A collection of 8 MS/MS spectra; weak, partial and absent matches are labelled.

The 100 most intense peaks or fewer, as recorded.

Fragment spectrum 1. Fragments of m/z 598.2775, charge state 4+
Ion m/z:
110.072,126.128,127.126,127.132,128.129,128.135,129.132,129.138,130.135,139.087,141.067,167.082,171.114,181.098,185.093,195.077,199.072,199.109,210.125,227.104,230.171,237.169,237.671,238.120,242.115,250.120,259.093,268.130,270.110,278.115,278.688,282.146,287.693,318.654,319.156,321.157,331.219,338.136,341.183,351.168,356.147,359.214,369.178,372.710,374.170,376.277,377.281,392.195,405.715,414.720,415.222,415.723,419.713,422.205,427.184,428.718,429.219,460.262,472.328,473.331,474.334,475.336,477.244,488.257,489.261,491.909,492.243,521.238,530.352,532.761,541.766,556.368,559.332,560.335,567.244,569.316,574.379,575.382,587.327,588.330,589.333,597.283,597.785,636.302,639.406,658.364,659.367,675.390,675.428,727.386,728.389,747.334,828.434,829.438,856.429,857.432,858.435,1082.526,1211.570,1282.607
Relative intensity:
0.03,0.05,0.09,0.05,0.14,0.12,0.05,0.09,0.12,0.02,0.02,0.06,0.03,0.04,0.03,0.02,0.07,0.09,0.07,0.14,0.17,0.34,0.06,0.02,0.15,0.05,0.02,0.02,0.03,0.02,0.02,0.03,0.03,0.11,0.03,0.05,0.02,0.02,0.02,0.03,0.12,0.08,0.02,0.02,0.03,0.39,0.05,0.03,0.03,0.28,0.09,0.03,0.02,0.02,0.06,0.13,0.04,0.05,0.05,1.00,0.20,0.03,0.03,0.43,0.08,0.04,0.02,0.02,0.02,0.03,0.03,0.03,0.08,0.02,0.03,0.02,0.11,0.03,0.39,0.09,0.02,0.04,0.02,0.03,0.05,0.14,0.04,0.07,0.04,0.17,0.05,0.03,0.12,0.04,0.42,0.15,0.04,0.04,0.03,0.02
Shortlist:
1) (tmt)-EEVAS(ph)EPEEAAS(ph)PTTPK(tmt) 99%
Explained peaks:
- 473.331: y2
- 488.257: b2
- 856.429: b6-H3PO4
- 587.327: b3
- 376.277: y1
- 237.169: y2²⁺
- 474.334: y2 M+1
- 230.171: intact tag
- 727.386: b5-H3PO4
- 857.432: b6-H3PO4 M+1
- 227.104: int(EP)
- 128.129: tag reporter
- 658.364: b4
- 356.147: int(EPE)
- 128.135: tag reporter
- 130.135: tag reporter
- 574.379: y3
- 588.330: b3 M+1
- 199.109: int(PT)
- 127.126: tag reporter
- 129.138: tag reporter
- 359.214: b1
- 559.332: a3
- 489.261: b2 M+1
- 427.184: int(PEEA)
- 237.671: y2²⁺ M+1
- 377.281: y1 M+1
- 460.262: a2
- 129.132: tag reporter
- 126.128: tag reporter
- 127.132: tag reporter
- 728.389: b5-H3PO4 M+1
- 858.435: b6-H3PO4 M+2
- 181.098: int(PT-H2O)
- 675.428: y4
- 659.367: b4 M+1
- 1082.526: b8-H3PO4
- 1211.570: b9-H3PO4
- 475.336: y2 M+2
- 287.693: y3²⁺
- 171.114: int(VA)
- 575.382: y3 M+1
- 556.368: y3-H2O
- 1282.607: b10-H3PO4
- 331.219: a1
- 278.688: y3-H2O²⁺
- 338.136: int(EPE-H2O)
- 560.335: a3 M+1
- 589.333: b3 M+2
- 259.093: int(EE)
- 569.316: b3-H2O

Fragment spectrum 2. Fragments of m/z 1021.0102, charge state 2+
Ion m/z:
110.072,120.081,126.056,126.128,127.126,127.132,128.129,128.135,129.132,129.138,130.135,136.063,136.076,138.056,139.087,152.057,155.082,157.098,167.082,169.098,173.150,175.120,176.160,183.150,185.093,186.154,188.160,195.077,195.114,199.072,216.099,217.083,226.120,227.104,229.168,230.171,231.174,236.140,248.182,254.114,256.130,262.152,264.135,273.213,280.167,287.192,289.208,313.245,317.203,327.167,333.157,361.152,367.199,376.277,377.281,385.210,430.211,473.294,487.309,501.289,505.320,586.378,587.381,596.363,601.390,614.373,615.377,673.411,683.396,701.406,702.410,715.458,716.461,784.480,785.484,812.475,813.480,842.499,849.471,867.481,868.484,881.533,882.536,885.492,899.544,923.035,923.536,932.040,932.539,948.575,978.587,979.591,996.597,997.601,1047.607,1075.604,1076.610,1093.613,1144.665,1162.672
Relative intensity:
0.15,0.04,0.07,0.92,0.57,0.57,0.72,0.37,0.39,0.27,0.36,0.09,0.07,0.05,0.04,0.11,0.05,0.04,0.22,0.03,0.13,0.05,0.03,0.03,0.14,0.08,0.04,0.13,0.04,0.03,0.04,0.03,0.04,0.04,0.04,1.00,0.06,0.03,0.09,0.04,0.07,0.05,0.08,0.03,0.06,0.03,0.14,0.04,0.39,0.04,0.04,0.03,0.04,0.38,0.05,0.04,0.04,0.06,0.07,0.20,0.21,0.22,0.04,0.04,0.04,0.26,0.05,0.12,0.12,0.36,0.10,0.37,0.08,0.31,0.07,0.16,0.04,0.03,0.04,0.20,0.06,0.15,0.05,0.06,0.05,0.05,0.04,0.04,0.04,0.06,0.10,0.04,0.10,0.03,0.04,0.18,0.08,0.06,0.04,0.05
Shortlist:
1) (tmt)-SPSLSPS(ph)PPS(ph)PIEK(tmt) 75%
2) (tmt)-SPSLS(ph)PSPPS(ph)PIEK(tmt) 20%
Explained peaks for the first candidate:
- 230.171: intact tag
- 126.128: tag reporter
- 128.129: tag reporter
- 127.132: tag reporter
- 127.126: tag reporter
- 317.203: b1
- 129.132: tag reporter
- 376.277: y1
- 128.135: tag reporter
- 715.458: y4
- 130.135: tag reporter
- 701.406: b5
- 784.480: y5-H3PO4
- 129.138: tag reporter
- 614.373: b4
- 586.378: a4
- 505.320: y2
- 501.289: b3
- 867.481: b7-H3PO4
- 881.533: y6-H3PO4
- 289.208: a1
- 673.411: a5
- 683.396: b5-H2O
- 978.587: y7-H3PO4
- 702.410: b5 M+1
- 716.461: y4 M+1
- 487.309: y2-H2O
- 785.484: y5-H3PO4 M+1
- 868.484: b7-H3PO4 M+1
- 473.294: a3
- 231.174: intact tag M+1
- 377.281: y1 M+1
- 615.377: b4 M+1
- 882.536: y6-H3PO4 M+1
- 596.363: b4-H2O
- 385.210: int(PSLS)
- 979.591: y7-H3PO4 M+1
- 587.381: a4 M+1

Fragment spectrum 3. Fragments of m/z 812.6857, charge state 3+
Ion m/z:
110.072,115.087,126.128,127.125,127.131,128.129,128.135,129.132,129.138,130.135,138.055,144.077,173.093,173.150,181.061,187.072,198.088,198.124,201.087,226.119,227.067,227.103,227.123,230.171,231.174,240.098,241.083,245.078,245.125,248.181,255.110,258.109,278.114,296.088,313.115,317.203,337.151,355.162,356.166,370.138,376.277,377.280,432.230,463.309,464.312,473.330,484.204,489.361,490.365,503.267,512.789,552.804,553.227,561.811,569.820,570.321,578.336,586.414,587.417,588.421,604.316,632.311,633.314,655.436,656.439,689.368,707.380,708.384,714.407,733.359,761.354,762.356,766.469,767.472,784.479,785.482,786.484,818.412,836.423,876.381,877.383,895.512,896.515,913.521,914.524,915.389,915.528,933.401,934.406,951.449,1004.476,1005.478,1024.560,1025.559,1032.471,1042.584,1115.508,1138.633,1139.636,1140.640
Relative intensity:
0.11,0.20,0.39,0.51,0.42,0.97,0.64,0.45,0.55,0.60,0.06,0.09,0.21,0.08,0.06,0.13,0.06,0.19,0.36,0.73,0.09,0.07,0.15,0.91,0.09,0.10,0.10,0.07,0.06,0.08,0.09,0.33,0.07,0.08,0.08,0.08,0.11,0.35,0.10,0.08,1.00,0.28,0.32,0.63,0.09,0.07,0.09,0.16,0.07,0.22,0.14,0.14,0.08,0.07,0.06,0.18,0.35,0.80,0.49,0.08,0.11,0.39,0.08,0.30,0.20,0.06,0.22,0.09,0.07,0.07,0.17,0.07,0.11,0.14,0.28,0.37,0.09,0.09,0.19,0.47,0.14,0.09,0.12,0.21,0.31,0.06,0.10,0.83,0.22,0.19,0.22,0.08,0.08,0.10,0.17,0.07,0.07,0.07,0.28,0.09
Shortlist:
1) (tmt)-SDAEEDGVTGS(ph)QDEEDSK(tmt) 70%
2) (tmt)-SDAEEDGVT(ph)GSQDEEDSK(tmt) 30%
Explained peaks for the first candidate:
- 376.277: y1
- 128.129: tag reporter
- 230.171: intact tag
- 933.401: b7
- 128.135: tag reporter
- 463.309: y2
- 130.135: tag reporter
- 129.138: tag reporter
- 127.125: tag reporter
- 876.381: b6
- 129.132: tag reporter
- 127.131: tag reporter
- 126.128: tag reporter
- 632.311: b4
- 578.336: y3
- 432.230: b2
- 377.280: y1 M+1
- 503.267: b3
- 1004.476: a8
- 934.406: b7 M+1
- 707.380: y4
- 836.423: y5
- 951.449: y6
- 1032.471: b8
- 761.354: b5
- 877.383: b6 M+1
- 604.316: a4
- 464.312: y2 M+1
- 818.412: y5-H2O
- 708.384: y4 M+1
- 231.174: intact tag M+1
- 317.203: b1
- 1005.478: a8 M+1
- 633.314: b4 M+1
- 733.359: a5
- 762.356: b5 M+1
- 1115.508: b9-H2O
- 915.389: b7-H2O
- 689.368: y4-H2O

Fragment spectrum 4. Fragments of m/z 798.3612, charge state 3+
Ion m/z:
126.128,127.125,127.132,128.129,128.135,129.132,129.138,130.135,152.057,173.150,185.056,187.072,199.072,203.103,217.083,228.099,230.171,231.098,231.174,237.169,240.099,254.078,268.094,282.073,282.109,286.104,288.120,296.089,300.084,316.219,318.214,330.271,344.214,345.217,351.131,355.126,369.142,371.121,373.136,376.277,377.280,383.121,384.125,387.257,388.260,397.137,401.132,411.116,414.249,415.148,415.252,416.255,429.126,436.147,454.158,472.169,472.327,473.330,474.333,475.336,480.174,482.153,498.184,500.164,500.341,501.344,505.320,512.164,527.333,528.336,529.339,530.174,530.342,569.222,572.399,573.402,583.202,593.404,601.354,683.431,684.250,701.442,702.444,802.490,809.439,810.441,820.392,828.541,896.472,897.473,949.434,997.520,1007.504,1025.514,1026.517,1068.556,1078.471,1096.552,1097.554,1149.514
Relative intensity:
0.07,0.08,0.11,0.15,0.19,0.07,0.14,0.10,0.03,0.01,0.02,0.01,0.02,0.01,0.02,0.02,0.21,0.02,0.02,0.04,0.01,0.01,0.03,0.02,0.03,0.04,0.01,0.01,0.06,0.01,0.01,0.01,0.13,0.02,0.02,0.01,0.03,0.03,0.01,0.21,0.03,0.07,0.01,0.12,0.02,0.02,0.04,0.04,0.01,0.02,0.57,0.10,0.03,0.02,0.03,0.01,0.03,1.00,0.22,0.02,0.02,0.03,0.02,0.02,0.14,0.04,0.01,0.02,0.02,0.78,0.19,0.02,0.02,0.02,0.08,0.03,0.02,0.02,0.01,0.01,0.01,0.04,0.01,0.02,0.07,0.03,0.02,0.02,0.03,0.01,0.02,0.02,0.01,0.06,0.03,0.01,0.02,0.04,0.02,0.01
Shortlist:
1) (tmt)-NAIPS(ph)DSEADS(ph)DTEVPK(tmt) 75%
2) (tmt)-NAIPSDS(ph)EADS(ph)DTEVPK(tmt) 15%
Explained peaks for the first candidate:
- 473.330: y2
- 528.336: b3
- 415.252: b2
- 474.333: y2 M+1
- 376.277: y1
- 230.171: intact tag
- 529.339: b3 M+1
- 128.135: tag reporter
- 128.129: tag reporter
- 129.138: tag reporter
- 500.341: a3
- 344.214: b1
- 387.257: a2
- 127.132: tag reporter
- 416.255: b2 M+1
- 130.135: tag reporter
- 572.399: y3
- 127.125: tag reporter
- 129.132: tag reporter
- 809.439: b6-H3PO4
- 126.128: tag reporter
- 1025.514: b8-H3PO4
- 501.344: a3 M+1
- 1096.552: b9-H3PO4
- 701.442: y4
- 237.169: y2²⁺
- 1026.517: b8-H3PO4 M+1
- 377.280: y1 M+1
- 810.441: b6-H3PO4 M+1
- 573.402: y3 M+1
- 896.472: b7-H3PO4
- 231.098: int(TE)
- 475.336: y2 M+2
- 199.072: int(SE-H2O)
- 802.490: y5
- 217.083: int(SE)
- 530.342: b3 M+2
- 1097.554: b9-H3PO4 M+1
- 388.260: a2 M+1
- 345.217: b1 M+1
- 231.174: intact tag M+1
- 316.219: a1
- 187.072: int(AD)
- 683.431: y4-H2O
- 702.444: y4 M+1
- 897.473: b7-H3PO4 M+1
- 203.103: int(TE-CO)
- 288.120: int(SEA)

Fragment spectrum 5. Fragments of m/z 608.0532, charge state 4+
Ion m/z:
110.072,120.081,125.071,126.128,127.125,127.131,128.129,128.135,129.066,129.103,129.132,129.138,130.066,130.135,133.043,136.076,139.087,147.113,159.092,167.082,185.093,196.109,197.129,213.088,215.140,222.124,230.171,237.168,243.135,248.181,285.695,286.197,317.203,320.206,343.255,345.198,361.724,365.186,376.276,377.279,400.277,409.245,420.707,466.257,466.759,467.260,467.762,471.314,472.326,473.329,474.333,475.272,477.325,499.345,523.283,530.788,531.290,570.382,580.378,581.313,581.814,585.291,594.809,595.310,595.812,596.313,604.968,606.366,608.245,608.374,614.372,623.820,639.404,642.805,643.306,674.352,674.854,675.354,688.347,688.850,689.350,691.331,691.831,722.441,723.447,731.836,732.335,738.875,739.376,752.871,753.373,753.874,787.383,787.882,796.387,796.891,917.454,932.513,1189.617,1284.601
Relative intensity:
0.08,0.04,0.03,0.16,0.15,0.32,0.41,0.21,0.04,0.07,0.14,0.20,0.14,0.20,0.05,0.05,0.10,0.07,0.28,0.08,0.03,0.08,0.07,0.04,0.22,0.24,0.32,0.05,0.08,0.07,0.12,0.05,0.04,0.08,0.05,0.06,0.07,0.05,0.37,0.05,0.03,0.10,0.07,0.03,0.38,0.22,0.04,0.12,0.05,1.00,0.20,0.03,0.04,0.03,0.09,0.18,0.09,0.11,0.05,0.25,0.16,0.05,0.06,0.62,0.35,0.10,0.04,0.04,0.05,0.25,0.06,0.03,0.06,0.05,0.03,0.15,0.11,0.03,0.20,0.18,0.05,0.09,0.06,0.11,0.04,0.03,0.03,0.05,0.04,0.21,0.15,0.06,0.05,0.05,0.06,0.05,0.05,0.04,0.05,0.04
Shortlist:
1) (tmt)-DK(tmt)DDQEWESTS(ph)PPK(tmt) 98%
Explained peaks:
- 473.329: y2
- 595.310: b6²⁺
- 128.129: tag reporter
- 466.759: b4²⁺
- 376.276: y1
- 595.812: b6²⁺ M+1
- 230.171: intact tag
- 127.131: tag reporter
- 159.092: immonium W
- 467.260: b4²⁺ M+1
- 752.871: b8²⁺
- 128.135: tag reporter
- 474.333: y2 M+1
- 130.135: tag reporter
- 129.138: tag reporter
- 688.347: b7²⁺
- 688.850: b7²⁺ M+1
- 530.788: b5²⁺
- 126.128: tag reporter
- 753.373: b8²⁺ M+1
- 127.125: tag reporter
- 129.132: tag reporter
- 285.695: y3²⁺
- 570.382: y3
- 409.245: b3²⁺
- 596.313: b6²⁺ M+2
- 531.290: b5²⁺ M+1
- 320.206: y4-H3PO4²⁺
- 796.387: b9²⁺
- 753.874: b8²⁺ M+2
- 639.404: y4-H3PO4
- 345.198: b1
- 689.350: b7²⁺ M+2
- 796.891: b9²⁺ M+1
- 237.168: y2²⁺
- 286.197: y3²⁺ M+1
- 787.383: b9-H2O²⁺
- 787.882: b9-H2O²⁺ M+1
- 1189.617: b6
- 377.279: y1 M+1
- 932.513: b4
- 317.203: a1
- 467.762: b4²⁺ M+2

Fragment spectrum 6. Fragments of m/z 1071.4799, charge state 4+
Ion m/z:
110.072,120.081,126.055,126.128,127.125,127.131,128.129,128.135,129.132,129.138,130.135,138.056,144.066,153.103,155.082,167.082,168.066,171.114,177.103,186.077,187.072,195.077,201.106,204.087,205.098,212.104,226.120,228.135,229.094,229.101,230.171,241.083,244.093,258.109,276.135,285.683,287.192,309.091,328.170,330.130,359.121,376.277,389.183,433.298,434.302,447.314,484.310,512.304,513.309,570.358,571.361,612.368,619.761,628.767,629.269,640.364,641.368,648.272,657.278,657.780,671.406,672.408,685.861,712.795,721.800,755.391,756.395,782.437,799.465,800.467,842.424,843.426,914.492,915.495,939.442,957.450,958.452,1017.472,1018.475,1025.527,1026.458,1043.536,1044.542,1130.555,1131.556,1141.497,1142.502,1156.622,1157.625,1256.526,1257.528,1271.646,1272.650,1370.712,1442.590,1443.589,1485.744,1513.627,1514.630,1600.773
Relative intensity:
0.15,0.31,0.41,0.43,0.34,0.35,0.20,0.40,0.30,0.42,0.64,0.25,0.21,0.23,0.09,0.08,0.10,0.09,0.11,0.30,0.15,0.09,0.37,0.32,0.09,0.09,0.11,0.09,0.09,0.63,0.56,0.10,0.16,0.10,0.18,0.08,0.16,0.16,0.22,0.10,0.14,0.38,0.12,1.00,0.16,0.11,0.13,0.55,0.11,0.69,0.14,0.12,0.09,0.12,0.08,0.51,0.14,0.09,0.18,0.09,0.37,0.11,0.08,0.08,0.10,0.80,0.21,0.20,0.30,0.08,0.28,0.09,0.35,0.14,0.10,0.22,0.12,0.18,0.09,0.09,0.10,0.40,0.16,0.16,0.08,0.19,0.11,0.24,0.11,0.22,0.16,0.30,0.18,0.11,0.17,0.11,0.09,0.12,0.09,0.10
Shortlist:
1) (tmt)-GPQQDSDS(ph)DDGEALGGNPMVAGFQDDVDIEDQTHGK(tmt) 98%
Explained peaks:
- 433.298: y2
- 755.391: b5
- 570.358: y3
- 130.135: tag reporter
- 229.101: int(PM)
- 230.171: intact tag
- 512.304: b3
- 640.364: b4
- 126.128: tag reporter
- 129.138: tag reporter
- 128.135: tag reporter
- 1043.536: y7
- 376.277: y1
- 671.406: y4
- 201.106: int(PM-CO)
- 127.131: tag reporter
- 914.492: y6
- 127.125: tag reporter
- 120.081: immonium F
- 129.132: tag reporter
- 799.465: y5
- 1271.646: y9
- 842.424: b6
- 1156.622: y8
- 957.450: b7
- 1256.526: b10-H3PO4
- 328.170: int(PMV)
- 756.395: b5 M+1
- 128.129: tag reporter
- 782.437: y5-NH3
- 1141.497: b9-H3PO4
- 1272.650: y9 M+1
- 276.135: int(FQ)
- 1442.590: b12-H3PO4
- 1257.528: b10-H3PO4 M+1
- 1044.542: y7 M+1
- 434.302: y2 M+1
- 244.093: int(QD)
- 287.192: b1
- 187.072: int(GE)
- 110.072: immonium H
- 915.495: y6 M+1
- 571.361: y3 M+1
- 641.368: b4 M+1
- 359.121: int(QDD)
- 484.310: a3
- 958.452: b7 M+1
- 612.368: a4
- 1513.627: b13-H3PO4
- 1157.625: y8 M+1
- 1443.589: b12-H3PO4 M+1
- 177.103: int(GF-CO)
- 672.408: y4 M+1
- 226.120: int(PQ)
- 1142.502: b9-H3PO4 M+1
- 513.309: b3 M+1
- 1370.712: y10
- 939.442: b7-H2O
- 258.109: int(GEA)
- 330.130: int(DDV)
- 1600.773: y12
- 228.135: int(LGG)
- 843.426: b6 M+1
- 1514.630: b13-H3PO4 M+1
- 1485.744: y11
- 212.104: int(NP)
- 171.114: int(LG)
- 205.098: int(GF)
- 1025.527: y7-H2O
- 229.094: int(GGN)
- 800.467: y5 M+1
- 285.683: y3²⁺
- 685.861: y10²⁺

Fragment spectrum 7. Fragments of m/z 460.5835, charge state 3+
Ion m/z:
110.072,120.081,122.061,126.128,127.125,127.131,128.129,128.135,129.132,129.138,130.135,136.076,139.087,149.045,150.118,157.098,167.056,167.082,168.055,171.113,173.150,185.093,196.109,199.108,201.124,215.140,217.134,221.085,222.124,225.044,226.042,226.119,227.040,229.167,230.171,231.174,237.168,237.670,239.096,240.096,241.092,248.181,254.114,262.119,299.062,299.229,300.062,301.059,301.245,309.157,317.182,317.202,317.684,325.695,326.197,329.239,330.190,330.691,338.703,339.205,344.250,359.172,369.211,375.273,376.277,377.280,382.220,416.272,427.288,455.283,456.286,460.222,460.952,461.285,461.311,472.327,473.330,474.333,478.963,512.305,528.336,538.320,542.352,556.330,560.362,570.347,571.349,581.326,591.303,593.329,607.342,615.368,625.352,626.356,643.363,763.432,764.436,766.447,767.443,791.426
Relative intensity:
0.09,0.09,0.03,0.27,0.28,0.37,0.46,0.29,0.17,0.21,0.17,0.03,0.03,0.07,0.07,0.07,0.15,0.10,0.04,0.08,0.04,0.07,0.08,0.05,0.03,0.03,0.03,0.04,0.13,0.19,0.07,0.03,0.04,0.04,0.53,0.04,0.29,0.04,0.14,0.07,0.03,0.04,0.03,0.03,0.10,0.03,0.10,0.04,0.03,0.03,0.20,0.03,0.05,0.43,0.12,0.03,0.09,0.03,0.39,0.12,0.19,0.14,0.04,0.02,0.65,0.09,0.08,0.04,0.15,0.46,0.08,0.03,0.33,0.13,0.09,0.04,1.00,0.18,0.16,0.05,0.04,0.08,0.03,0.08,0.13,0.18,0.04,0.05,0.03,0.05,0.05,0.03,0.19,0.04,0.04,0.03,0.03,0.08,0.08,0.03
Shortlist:
1) (tmt)-PQTS(ph)PSPK(tmt) 85%
2) (tmt)-PQTSPS(ph)PK(tmt) 10%
Explained peaks for the first candidate:
- 473.330: y2
- 376.277: y1
- 230.171: intact tag
- 455.283: b2
- 128.129: tag reporter
- 127.131: tag reporter
- 237.168: y2²⁺
- 128.135: tag reporter
- 127.125: tag reporter
- 126.128: tag reporter
- 129.138: tag reporter
- 625.352: b4-H3PO4
- 474.333: y2 M+1
- 130.135: tag reporter
- 129.132: tag reporter
- 427.288: a2
- 560.362: y3
- 377.280: y1 M+1
- 538.320: b3-H2O
- 556.330: b3
- 456.286: b2 M+1
- 528.336: a3
- 626.356: b4-H3PO4 M+1
- 231.174: intact tag M+1
- 237.670: y2²⁺ M+1
- 542.352: y3-H2O
- 299.229: a1
- 309.157: y6³⁺

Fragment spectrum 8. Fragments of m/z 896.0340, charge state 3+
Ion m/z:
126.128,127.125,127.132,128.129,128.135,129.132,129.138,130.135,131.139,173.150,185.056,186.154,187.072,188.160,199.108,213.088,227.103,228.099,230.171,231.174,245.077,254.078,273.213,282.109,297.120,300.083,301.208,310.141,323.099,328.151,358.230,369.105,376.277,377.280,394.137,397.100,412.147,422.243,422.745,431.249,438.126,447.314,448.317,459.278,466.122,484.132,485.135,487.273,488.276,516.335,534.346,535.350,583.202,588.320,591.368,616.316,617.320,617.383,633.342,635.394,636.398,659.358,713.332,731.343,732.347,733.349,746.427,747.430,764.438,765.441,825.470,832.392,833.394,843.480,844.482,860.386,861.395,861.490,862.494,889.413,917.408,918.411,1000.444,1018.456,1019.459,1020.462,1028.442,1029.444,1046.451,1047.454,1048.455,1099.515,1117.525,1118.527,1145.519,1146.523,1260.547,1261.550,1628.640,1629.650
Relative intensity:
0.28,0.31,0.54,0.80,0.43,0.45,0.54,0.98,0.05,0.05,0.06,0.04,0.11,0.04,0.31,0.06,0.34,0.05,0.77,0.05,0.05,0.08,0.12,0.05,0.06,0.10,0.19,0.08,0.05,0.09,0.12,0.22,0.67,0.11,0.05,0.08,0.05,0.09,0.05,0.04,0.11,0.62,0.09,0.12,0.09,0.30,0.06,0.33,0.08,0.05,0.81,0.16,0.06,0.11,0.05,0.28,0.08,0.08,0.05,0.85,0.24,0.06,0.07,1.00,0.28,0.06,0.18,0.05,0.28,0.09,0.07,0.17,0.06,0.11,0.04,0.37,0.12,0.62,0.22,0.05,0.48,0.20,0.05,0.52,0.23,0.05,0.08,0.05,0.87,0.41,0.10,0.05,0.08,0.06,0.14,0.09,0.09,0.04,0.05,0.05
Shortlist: unknown

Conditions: organism=Mus musculus.